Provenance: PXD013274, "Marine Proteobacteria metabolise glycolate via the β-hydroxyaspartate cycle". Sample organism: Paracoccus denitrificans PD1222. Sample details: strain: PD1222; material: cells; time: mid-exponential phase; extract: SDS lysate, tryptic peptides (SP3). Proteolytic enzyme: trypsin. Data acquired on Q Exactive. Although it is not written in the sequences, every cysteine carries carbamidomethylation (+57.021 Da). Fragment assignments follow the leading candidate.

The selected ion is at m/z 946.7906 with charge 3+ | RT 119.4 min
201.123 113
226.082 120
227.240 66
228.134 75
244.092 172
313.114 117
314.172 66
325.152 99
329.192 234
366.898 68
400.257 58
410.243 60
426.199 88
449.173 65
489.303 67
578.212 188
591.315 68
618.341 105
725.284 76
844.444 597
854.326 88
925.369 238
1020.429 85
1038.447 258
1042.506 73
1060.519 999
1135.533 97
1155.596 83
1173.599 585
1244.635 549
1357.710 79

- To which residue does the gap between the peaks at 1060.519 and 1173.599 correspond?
  The gap amounts to 113.080; the matching residue is leucine or isoleucine (L/I) at residue mass 113.084.

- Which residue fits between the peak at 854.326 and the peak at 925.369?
  Gap of 71.043 observed, consistent with residue mass 71.037 for alanine (A).

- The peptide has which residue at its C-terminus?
  Lysine, symbol K.

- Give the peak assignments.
  y5 = 489.303, y6 = 618.341, y8 = 844.444, y10 = 1060.519, y11 = 1173.599, y12 = 1244.635, y13 = 1357.710, b4 = 449.173, b5 = 578.212, b6 = 725.284, b7 = 854.326, b8 = 925.369, b9 = 1038.447, y10-H2O = 1042.506, y11-H2O = 1155.596, b9-H2O = 1020.429, int(SL) = 201.123, int(NE-H2O) = 226.082, int(LN) = 228.134, int(NE) = 244.092, int(EAL) = 314.172

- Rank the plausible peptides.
  ATM[Oxidation]EEFEALLNESLAIDTPEEGSVVK [very strong]

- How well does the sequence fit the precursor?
  Against the calculated m/z of 946.7916, the error is -1.0 ppm.

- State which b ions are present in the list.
  b4, b5, b6, b7, b8 and b9.

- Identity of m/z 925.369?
  The peak at m/z 925.369 is b8: the first 8 residues (ATMEEFEA), charge 1+.